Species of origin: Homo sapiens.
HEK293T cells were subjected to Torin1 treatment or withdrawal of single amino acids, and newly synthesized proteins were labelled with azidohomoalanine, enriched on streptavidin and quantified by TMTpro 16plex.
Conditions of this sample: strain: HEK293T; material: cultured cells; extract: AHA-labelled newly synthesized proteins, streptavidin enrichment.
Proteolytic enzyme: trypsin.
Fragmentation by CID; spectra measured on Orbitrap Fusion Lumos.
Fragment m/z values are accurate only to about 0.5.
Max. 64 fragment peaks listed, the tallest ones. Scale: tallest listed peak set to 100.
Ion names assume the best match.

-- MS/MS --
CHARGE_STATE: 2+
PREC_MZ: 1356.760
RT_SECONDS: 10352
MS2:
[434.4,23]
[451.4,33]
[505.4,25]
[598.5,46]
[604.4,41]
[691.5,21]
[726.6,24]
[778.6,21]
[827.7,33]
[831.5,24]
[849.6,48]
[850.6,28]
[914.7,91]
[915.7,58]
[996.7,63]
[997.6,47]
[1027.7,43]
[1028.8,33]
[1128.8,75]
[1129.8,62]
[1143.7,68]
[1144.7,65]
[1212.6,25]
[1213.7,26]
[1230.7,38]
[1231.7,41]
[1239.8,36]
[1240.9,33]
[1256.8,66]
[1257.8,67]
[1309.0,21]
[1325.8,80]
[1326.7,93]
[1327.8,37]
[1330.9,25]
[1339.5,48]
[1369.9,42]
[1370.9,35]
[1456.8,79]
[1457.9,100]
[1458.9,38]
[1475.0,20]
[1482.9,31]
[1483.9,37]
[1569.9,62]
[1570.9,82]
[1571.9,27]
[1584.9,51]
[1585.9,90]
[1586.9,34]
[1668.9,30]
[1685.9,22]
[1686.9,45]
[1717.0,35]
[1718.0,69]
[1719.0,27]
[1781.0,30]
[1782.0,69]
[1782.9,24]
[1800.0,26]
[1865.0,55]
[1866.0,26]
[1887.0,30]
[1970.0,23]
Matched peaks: b1+ = 434.4, y1+ = 451.4, b2+ = 505.4, y2+ = 598.5, b3+ = 604.4, b4+ = 691.5, y3+ = 726.6, b5+ = 778.6, y4+ = 827.7, b6-H2O+ = 831.5, b6+ = 849.6, b6+ iso1 = 850.6, y5+ = 914.7, y5+ iso1 = 915.7, b7+ = 996.7, b7+ iso1 = 997.6, y6+ = 1027.7, y6+ iso1 = 1028.8, y7+ = 1128.8, y7+ iso1 = 1129.8, b8+ = 1143.7, b9-H2O+ = 1212.6, b9-NH3+ = 1213.7, b9+ = 1230.7, y8+ = 1256.8, b10-H2O+ = 1325.8, y9+ = 1369.9, y9+ iso1 = 1370.9, b11+ = 1456.8, y10+ = 1482.9, y11+ = 1569.9, b12+ = 1584.9, b13+ = 1685.9, y12+ = 1717.0, b16-NH3+ = 1970.0
Candidate: (+304.21)-EAVSSAFFSLLQTLSTQFK(+304.21) (prob. 99%)
Formula: C113[13C]14H200N24[15N]4O36
Matched intensity: 53%
Organism: Homo sapiens
Order not fixed by the main ion series: none